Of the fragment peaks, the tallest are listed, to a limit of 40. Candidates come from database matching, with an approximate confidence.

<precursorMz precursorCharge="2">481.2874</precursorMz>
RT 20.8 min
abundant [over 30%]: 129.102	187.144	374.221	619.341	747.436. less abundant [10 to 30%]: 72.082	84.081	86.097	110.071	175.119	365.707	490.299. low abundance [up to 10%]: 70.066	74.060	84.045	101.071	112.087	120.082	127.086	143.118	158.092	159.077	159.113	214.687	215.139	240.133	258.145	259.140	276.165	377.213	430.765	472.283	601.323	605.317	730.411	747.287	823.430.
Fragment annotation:
74.060,a1
84.045,immonium E-H2O
84.081,immonium K-NH3
86.097,immonium L/I
112.087,immonium R-NH3
158.092,y1-NH3
175.119,y1
187.144,a2
215.139,b2
240.133,KE-H2O internal
258.145,KE internal
259.140,y2-NH3
276.165,y2
365.707,y6-NH3^2+
374.221,y6^2+
377.213,y3
430.765,y7^2+
490.299,y4
601.323,y5-H2O
619.341,y5
730.411,y6-NH3
747.436,y6
Sequence: TIKELTTR
Reliability: very strong
Theoretical neutral mass: 960.5604 Da
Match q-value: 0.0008

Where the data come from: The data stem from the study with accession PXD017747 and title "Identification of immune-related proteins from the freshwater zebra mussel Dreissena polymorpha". The biological source of the sample is Dreissena polymorpha. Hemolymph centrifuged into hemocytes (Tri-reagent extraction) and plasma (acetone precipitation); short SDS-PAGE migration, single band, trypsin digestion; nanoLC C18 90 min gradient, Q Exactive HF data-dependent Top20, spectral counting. Peptides were generated by digestion with trypsin. Instrument: Q Exactive HF.